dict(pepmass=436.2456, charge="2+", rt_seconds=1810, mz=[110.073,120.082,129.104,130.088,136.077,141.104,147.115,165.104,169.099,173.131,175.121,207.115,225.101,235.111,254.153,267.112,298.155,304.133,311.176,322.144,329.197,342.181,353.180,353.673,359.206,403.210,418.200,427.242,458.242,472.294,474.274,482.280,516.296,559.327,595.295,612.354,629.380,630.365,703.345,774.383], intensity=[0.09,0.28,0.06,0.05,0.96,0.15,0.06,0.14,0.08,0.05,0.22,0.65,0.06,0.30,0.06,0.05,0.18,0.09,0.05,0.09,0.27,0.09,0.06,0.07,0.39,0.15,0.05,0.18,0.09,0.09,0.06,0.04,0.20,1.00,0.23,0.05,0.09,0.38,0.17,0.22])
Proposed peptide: QNILNNR
ID confidence: 90%
PTMs: none | Elemental formula: C35H62N14O12 | Calculated monoisotopic mass: 870.4672 Da | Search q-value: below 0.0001 | Protein match: Uncharacterized protein (C122C_1216, A0A9Q3XU65) | Residues: 32-38 | Stretches of unproven order: Q1-N2
Fragment annotation:
| m/z | ion |
|---|---|
| 175.121 | y1 |
| 225.101 | b2-18 |
| 403.210 | y3 |
| 427.242 | p-18^2+ |
| 516.296 | y4 |
| 612.354 | y5-17 |
| 629.380 | y5 |

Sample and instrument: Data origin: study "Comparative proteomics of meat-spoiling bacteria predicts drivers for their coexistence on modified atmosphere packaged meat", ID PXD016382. Recorded for this sample: material: bacterial cells; medium: meat simulation medium; time: exponential growth phase. The protein sample was treated with trypsin for digestion. Mass spectrometer: Q Exactive HF-X. Fragmentation method: HCD.